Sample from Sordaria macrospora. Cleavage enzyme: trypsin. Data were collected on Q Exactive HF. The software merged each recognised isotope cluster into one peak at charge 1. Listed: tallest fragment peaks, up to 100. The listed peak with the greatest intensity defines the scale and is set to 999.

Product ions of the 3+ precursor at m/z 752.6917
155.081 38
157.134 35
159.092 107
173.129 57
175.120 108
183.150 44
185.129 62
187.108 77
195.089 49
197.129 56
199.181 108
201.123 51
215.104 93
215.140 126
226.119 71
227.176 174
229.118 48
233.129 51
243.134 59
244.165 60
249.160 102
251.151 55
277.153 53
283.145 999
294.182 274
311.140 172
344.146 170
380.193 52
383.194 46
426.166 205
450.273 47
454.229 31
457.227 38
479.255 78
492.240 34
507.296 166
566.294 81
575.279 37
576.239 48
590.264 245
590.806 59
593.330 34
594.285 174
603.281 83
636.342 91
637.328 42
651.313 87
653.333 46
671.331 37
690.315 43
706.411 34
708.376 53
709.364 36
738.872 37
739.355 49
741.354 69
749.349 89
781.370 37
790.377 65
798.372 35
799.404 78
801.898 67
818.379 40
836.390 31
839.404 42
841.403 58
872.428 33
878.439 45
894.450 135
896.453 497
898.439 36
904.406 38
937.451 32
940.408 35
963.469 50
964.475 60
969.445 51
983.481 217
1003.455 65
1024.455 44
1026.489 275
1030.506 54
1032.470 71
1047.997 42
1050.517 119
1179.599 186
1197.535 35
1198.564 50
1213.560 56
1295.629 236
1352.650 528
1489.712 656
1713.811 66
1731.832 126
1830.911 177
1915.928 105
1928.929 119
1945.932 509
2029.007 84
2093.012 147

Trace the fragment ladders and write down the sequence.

The 3+ precursor ion, m/z 752.6917, has neutral mass 2255.053 Da.

y ladder, read from the C-terminal end, beginning with water plus a proton (19.018):
y2 294.182: +275.164 = perhaps F + K (order unknown)
y 450.273: +156.091 = perhaps R, or G + V (order unknown)
y 507.296: +57.023 = G
y 636.342: +129.046 = E
y 799.404: +163.062 = Y
y 896.453: +97.049 = P
y 983.481: +87.028 = S
y 1198.564: +215.083 = perhaps N + T, or Q + S (order unknown)
y 1295.629: +97.065 = P
y 1352.650: +57.021 = G
y 1489.712: +137.062 = H
y 1731.832: +242.120 = perhaps E + L/I, or K + N, or N + Q (order unknown)
y 1830.911: +99.079 = V
y 1945.932: +115.021 = D
y 2093.012: +147.080 = F
Interval from the last y ion to the full peptide (MH+): 163.05 = Y

Take a proton (1.007) as the start and read the b series from the N-terminus:
b2 311.140: +310.133 = perhaps F + Y (order unknown)
b3 426.166: +115.026 = D
b 904.406: +478.240 = a gap, left open

Combined: YFDV{242.120}HGP{215.083}SPYEG{156.091}{275.164}. These steps give only the mass of each gap.

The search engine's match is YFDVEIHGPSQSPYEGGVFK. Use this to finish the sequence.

- EI: calculated 242.127, observed 242.120
- SQ: calculated 215.091, observed 215.083
- GV: calculated 156.090, observed 156.091
- FK: calculated 275.163, observed 275.164
The peptide's calculated mass is 2255.053 Da.

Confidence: confident
Fragment matches:
y2: 294.182
y3^2: 197.129
y4: 450.273
y5: 507.296
y6: 636.342
y7: 799.404
y8: 896.453
y9: 983.481
y9^2: 492.240
y11: 1198.564
y12: 1295.629
y13: 1352.650
y14: 1489.712
y15^2: 801.898
y16: 1731.832
y17: 1830.911
y18: 1945.932
y19: 2093.012
b2: 311.140
b3: 426.166
b7: 904.406
y2-17: 277.153
y8-18: 878.439
y16-18: 1713.811
y18-17: 1928.929
y18-18^2: 964.475
b6-18: 749.349
a2: 283.145
int GP: 155.081
int DV-28: 187.108
int HG: 195.089
int VE-28: 201.123
int DV: 215.104
int EI-28: 215.140
int VE: 229.118
int EI: 243.134
int IH: 251.151
int DVE: 344.146
int EIH: 380.193
int DVEI: 457.227
int PYEGGV: 603.281